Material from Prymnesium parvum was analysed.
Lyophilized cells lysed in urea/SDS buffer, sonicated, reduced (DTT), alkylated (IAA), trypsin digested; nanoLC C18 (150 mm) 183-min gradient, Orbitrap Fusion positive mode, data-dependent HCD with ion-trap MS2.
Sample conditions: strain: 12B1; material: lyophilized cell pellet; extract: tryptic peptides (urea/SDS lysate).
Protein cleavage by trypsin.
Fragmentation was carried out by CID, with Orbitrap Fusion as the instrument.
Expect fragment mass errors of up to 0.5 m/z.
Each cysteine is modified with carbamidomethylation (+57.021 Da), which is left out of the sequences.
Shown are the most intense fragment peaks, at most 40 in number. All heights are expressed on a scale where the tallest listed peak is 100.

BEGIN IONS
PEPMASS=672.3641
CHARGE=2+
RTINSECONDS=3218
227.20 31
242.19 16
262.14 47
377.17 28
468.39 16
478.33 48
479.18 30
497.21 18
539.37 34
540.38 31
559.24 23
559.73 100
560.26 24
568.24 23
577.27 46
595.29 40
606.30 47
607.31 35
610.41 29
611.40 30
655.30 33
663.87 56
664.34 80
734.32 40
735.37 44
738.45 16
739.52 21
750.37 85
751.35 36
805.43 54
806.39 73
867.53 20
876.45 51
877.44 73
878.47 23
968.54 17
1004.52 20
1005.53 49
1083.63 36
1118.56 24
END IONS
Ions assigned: 262.14 y2 +SR, 377.17 y3 +D, 478.33 y4 +T, 606.30 y5 +Q, 734.32 y6 +Q, 805.43 y7 +A, 876.45 y8 +A, 1004.52 y9 +Q, 559.24 y10++ +L, 227.20 b2 +LL, 468.39 b4 +LQ, 539.37 b5 +A, 610.41 b6 +A, 738.45 b7 +Q, 664.34 prec-NH3++
Peptide: LLLQAAQQTDSR 0.99
Mods: none
Elemental formula: C56H98N18O20
Calculated mass: 1342.7205 Da
Mass error: -5.1 ppm
Intensity explained: 37%
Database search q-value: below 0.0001
From protein: Uncharacterized protein (AB1Y20_020027, A0AB34JTE3)
Organism: Prymnesium parvum
Precursor neutral mass: 1342.714 Da